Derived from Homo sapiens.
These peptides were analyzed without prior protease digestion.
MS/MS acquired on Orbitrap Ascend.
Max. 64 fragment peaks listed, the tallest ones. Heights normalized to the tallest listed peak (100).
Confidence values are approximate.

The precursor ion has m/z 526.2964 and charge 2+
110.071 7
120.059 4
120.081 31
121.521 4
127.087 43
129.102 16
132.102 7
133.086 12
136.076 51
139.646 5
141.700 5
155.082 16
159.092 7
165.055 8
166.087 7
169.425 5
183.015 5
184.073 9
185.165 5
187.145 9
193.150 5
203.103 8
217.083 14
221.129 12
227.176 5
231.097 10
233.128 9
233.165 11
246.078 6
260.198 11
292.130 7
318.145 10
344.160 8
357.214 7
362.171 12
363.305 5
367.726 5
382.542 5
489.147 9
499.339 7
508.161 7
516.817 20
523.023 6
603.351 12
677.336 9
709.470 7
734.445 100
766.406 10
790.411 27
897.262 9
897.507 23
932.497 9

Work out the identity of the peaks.
a2 127.087, y1 132.102, imm. Y 136.076, b2 155.082, y2 260.198, b3 318.145, internal PYT-H2O 344.160, internal PYT 362.171, y6^2 367.726, internal PYTLK 603.351, y6 734.445, y7 897.507

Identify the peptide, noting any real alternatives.
GPYPYTLKL
Confidence: fairly confident, 95%
Other possibilities: -